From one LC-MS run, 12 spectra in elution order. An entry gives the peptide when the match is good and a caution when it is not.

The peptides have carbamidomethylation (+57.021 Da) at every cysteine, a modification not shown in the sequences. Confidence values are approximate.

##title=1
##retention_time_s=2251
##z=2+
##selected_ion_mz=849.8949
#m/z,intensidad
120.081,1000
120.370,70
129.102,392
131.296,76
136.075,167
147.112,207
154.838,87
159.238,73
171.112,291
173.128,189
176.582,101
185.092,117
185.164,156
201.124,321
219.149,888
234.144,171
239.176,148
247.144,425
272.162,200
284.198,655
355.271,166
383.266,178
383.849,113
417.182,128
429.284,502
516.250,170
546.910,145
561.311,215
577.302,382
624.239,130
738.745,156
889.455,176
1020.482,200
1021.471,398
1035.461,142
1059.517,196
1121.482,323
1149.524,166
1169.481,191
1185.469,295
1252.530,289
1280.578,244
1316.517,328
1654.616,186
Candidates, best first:
* VAIVM[Oxidation]GSDSDMPVM[Oxidation]SK (0.55)
* VAIVMGSDSDM[Oxidation]PVM[Oxidation]SK (0.25)
* VAIVM[Oxidation]GSDSDM[Oxidation]PVMSK (0.10)
What each peak is for the leading candidate: 129.102 y(1)-H2O+ | 147.112 y(1)+ | 171.112 b(2)+ | 234.144 y(2)+ | 284.198 b(3)+ | 355.271 a(4)+ | 383.266 b(4)+ | 577.302 y(5)+ | 1169.481 y(11)+ | 1316.517 y(12)+

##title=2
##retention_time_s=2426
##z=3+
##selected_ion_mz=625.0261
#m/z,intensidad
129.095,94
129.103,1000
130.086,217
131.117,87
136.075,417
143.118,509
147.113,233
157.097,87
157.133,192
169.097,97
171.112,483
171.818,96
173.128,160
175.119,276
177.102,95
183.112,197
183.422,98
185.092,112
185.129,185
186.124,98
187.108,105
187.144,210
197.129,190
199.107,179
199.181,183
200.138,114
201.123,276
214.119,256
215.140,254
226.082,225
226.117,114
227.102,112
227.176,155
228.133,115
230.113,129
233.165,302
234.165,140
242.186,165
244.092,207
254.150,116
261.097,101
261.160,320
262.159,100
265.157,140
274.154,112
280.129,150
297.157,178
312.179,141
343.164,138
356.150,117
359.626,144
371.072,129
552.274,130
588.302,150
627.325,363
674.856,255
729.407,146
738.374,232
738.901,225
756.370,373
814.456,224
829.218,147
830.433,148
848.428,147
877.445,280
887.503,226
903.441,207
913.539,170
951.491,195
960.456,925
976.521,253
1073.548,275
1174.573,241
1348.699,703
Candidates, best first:
* VALLKPFQVNDELMKK (0.90)
Modified residues: none
Calculated mass: 1872.0543 Da
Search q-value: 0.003
What each peak is: 129.103 y(1)-H2O+ | 130.086 y(1)-NH3+ | 143.118 a(2)+ | 147.113 y(1)+ | 171.112 b(2)+ | 674.856 y(11)++ | 738.901 y(12)++ | 877.445 y(7)+ | 887.503 y(15)++ | 976.521 y(8)+ | 1348.699 y(11)+
Another precursor seems to contribute: ENVNLQTLGFESDIHR, charge 3, m/z 624.65; its peaks: 175.119 y(1)+ | 244.092 b(2)+ | 312.179 y(2)+ | 343.164 b(3)+ | 627.325 y(5)+ | 756.370 y(6)+ | 903.441 y(7)+ | 960.456 y(8)+ | 1073.548 y(9)+

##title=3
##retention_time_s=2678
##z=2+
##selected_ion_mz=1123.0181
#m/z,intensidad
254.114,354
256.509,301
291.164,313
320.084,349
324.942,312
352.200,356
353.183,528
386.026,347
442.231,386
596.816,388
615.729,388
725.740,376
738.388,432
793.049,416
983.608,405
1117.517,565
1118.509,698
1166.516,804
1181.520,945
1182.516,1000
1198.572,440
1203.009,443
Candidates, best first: none found

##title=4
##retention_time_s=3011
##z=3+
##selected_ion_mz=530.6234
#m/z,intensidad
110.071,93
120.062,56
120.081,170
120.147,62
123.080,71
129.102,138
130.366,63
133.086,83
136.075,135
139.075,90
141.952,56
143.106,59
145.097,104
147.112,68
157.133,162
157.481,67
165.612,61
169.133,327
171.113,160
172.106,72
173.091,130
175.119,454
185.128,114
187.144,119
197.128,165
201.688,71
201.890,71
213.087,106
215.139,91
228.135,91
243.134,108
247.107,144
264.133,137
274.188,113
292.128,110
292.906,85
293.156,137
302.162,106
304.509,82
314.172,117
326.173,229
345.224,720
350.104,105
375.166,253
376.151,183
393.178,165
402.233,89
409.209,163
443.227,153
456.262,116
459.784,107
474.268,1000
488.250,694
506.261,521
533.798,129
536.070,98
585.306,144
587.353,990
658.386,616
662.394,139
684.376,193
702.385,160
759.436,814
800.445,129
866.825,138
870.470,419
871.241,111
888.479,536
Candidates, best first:
* QYTIPVETALEAVR (0.99)
Modified residues: none
Calculated mass: 1588.8461 Da
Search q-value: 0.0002
What each peak is: 136.075 Imm-Y | 145.097 internal TA-CO | 157.133 internal AL-CO | 169.133 internal PV-CO | 171.113 internal AV | 173.091 internal TA | 175.119 y(1)+ | 185.128 internal AL | 187.144 internal TI-CO | 197.128 internal PV | 215.139 internal TI | 243.134 internal LE | 264.133 a(2)+ | 274.188 y(2)+ | 292.128 b(2)+ | 314.172 internal ALE | 326.173 internal PVE | 345.224 y(3)+ | 375.166 b(3)-H2O+ | 376.151 b(3)-NH3+ | 393.178 b(3)+ | 456.262 y(4)-H2O+ | 474.268 y(4)+ | 488.250 b(4)-H2O+ | 506.261 b(4)+ | 533.798 y(10)-H2O++ | 585.306 b(5)-H2O+ | 587.353 y(5)+ | 658.386 y(6)+ | 684.376 b(6)-H2O+ | 702.385 b(6)+ | 759.436 y(7)+ | 870.470 y(8)-H2O+ | 888.479 y(8)+

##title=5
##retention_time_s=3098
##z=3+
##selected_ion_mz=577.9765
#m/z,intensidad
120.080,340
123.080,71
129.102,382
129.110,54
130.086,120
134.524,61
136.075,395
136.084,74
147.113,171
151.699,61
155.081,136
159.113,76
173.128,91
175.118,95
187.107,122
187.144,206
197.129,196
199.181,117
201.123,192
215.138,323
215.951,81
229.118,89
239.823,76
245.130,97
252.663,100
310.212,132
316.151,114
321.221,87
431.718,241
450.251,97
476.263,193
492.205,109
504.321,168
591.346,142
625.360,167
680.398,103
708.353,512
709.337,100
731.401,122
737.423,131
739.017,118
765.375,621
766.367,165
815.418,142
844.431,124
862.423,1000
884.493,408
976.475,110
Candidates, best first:
* LTLSVELNPGMTAMVR (0.90)
Modified residues: none
Calculated mass: 1730.9059 Da
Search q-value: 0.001
What each peak is: 155.081 internal PG | 159.113 internal SV-CO | 173.128 internal LS-CO | 175.118 y(1)+ | 187.107 internal SV | 187.144 a(2)+ | 197.129 b(2)-H2O+ | 201.123 internal LS | 215.138 b(2)+ | 229.118 internal VE | 310.212 b(3)-H2O+ | 316.151 internal SVE | 431.718 y(8)++ | 476.263 y(4)+ | 625.360 b(6)-H2O+ | 708.353 y(6)+ | 765.375 y(7)+ | 844.431 y(8)-H2O+ | 862.423 y(8)+ | 976.475 y(9)+

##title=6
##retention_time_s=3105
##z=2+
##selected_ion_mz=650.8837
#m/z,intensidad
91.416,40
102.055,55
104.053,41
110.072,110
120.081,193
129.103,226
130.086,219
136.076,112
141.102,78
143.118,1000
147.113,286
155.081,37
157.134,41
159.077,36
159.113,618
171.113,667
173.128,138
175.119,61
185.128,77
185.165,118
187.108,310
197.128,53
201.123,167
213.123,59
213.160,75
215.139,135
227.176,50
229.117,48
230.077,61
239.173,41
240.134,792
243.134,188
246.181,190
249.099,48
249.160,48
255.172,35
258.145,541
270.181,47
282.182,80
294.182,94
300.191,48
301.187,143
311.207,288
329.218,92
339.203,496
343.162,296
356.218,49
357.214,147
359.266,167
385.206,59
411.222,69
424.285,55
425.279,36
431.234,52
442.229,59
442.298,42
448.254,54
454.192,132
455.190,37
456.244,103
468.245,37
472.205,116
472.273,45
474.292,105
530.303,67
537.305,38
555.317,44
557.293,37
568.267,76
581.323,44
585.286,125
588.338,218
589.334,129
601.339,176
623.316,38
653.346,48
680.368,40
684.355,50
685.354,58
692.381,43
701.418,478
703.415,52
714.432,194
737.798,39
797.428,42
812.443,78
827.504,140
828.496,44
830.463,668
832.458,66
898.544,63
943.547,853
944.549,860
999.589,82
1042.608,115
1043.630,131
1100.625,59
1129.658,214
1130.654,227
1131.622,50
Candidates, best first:
* SLTTALLAVAANR (0.90)
Modified residues: none
Calculated mass: 1299.7510 Da
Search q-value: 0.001
What each peak is: 173.128 a(2)+ | 175.119 y(1)+ | 201.123 b(2)+ | 385.206 b(4)-H2O+ | 431.234 y(4)+ | 456.244 b(5)-H2O+ | 530.303 y(5)+ | 601.339 y(6)+ | 714.432 y(7)+ | 827.504 y(8)+ | 898.544 y(9)+ | 999.589 y(10)+ | 1100.625 y(11)+
Another precursor seems to contribute: GLSVLELNDLVK, charge 2, m/z 650.38; its peaks: 147.113 y(1)+ | 171.113 b(2)+ | 246.181 y(2)+ | 258.145 b(3)+ | 357.214 b(4)+ | 359.266 y(3)+ | 474.292 y(4)+ | 701.418 y(6)+ | 830.463 y(7)+ | 943.547 y(8)+ | 1042.608 y(9)+

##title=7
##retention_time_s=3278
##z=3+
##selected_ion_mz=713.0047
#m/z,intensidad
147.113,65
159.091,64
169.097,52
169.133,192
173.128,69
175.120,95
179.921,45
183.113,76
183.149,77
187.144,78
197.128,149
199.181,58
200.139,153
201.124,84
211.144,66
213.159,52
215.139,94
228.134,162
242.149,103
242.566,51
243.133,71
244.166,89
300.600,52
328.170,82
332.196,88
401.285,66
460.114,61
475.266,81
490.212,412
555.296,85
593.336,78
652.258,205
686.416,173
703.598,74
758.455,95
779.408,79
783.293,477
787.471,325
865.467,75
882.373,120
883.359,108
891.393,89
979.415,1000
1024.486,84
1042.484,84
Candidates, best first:
* NIMTLLNDSGVPVMCCGQK (0.90)
Modified residues: only the fixed ones
Calculated mass: 2135.9836 Da
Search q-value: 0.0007
What each peak is: 147.113 y(1)+ | 169.133 internal VP-CO | 187.144 internal TL-CO | 197.128 internal VP | 200.139 a(2)+ | 215.139 internal TL | 228.134 b(2)+ | 328.170 internal PVM | 332.196 y(3)+ | 490.212 y(8)++ | 555.296 b(5)-H2O+ | 652.258 y(5)+ | 783.293 y(6)+ | 882.373 y(7)+ | 979.415 y(8)+ | 1042.484 b(10)-NH3+

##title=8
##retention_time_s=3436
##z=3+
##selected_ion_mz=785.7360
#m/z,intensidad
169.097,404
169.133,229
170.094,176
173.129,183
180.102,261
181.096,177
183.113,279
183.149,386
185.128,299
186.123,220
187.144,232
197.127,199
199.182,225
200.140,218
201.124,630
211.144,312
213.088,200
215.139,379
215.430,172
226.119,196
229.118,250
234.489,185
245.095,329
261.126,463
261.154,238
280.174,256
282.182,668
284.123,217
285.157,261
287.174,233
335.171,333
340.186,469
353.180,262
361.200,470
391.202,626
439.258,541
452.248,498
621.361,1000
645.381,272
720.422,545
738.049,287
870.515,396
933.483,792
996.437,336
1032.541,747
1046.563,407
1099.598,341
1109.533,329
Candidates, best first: unknown

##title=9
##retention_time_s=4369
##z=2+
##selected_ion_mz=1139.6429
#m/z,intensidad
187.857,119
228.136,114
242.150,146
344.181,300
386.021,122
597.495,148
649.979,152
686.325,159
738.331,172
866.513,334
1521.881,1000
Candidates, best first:
* IQIDSSLPLFQGLPEIIPAAR (0.60)
What each peak is: 242.150 b(2)+ | 866.513 y(8)+ | 1521.881 y(14)+

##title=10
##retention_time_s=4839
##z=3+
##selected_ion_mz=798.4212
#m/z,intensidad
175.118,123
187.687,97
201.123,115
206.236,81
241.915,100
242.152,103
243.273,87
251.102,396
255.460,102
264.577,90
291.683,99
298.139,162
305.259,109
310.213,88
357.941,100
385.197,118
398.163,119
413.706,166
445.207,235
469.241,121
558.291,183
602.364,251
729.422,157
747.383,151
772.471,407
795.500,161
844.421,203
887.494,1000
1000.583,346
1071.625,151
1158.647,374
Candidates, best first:
* DYPAEFIQTGISAIDGLNTLVR (0.90)
Modified residues: none
Calculated mass: 2392.2274 Da
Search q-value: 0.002
What each peak is: 175.118 y(1)+ | 201.123 internal IS | 242.152 internal IQ | 251.102 a(2)+ | 298.139 internal PAE | 445.207 internal PAEF | 558.291 internal PAEFI | 602.364 y(5)+ | 772.471 y(7)+ | 887.494 y(8)+ | 1000.583 y(9)+ | 1071.625 y(10)+ | 1158.647 y(11)+

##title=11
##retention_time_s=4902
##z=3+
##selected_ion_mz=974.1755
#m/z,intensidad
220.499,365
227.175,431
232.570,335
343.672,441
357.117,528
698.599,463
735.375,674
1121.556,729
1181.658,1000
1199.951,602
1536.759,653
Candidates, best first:
* ILIPM[Oxidation]INEAIGIYADGVASVEGIDTAMK (0.60)
What each peak is: 227.175 b(2)+ | 735.375 y(7)+ | 1121.556 y(11)+ | 1181.658 b(11)+

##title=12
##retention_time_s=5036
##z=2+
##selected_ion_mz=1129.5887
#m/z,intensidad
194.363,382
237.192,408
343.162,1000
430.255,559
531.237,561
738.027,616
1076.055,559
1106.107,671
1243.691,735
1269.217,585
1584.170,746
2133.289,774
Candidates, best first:
* LNDITTEDIVDVIEILGEEK (0.60)
What each peak is: 343.162 b(3)+ | 1243.691 y(11)+

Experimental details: The study's record names Anaerostipes caccae and Pseudoramibacter alactolyticus. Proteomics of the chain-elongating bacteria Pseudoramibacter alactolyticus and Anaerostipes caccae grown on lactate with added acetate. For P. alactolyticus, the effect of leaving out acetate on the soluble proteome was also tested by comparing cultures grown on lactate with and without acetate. Conditions of this sample: material: cells; time: mid-exponential phase. The protein sample was treated with trypsin for digestion. Fragmentation was carried out by HCD, with Q Exactive as the instrument.